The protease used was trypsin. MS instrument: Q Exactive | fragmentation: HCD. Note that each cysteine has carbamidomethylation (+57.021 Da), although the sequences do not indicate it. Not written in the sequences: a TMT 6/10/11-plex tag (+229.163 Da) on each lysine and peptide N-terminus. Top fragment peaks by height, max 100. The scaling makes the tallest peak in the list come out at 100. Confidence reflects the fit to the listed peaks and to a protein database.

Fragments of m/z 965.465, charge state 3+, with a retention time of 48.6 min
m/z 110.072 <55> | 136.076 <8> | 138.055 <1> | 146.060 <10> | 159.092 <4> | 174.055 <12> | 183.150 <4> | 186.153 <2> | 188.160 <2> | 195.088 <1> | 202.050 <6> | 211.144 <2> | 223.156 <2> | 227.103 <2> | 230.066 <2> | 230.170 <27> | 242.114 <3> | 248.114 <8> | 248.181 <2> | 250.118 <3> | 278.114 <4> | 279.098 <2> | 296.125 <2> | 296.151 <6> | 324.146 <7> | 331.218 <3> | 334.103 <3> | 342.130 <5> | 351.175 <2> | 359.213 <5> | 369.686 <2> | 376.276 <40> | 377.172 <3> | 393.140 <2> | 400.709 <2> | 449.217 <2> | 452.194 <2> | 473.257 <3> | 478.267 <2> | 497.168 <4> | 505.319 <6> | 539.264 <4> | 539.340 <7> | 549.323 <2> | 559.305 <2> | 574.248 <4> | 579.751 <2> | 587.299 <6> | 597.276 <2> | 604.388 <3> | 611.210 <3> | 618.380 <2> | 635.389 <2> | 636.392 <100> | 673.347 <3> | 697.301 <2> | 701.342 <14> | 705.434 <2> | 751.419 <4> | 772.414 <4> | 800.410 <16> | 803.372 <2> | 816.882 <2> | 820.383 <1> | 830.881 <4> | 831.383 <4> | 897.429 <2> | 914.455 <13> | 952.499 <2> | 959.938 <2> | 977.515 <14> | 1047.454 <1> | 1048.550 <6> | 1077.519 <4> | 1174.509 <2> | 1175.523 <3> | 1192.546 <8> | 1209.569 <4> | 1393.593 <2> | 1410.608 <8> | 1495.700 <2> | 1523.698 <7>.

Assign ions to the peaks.
376.276 y1 +K, 539.340 y2 +Y, 636.392 y3 +P, 751.419 y4 +D, 977.515 y6 +PE, 1048.550 y7 +A, 359.213 b1 +E, 473.257 b2 +N, 587.299 b3 +N, 701.342 b4 +N, 800.410 b5 +V, 914.455 b6 +N, 1077.519 b7 +Y, 1192.546 b8 +D, 1410.608 b9 +W(diox), 1523.698 b10 +I, 830.881 b11^2 +H, 618.380 y3-H2O, 897.429 b6-NH3, 1175.523 b8-NH3, 1393.593 b9-NH3, 331.218 a1, 559.305 a3, 673.347 a4, 772.414 a5, 1495.700 a10, 227.103 PE internal, 250.118 NY-CO internal, 278.114 NY internal, 279.098 YD internal, 296.151 HW-CO internal, 324.146 HW internal, 334.103 DW(diox) internal, 342.130 PED internal, 393.140 NYD internal, 497.168 YDW(diox) internal, 611.210 NYDW(diox) internal, 110.072 H immonium, 136.076 Y immonium, 159.092 W immonium, 230.170 whole tag, 831.383 b11^2 iso1

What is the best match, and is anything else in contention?
ENNNVNYDW(diox)IHWAPEDPYK
Estimated probability: 90%
Other contenders: none found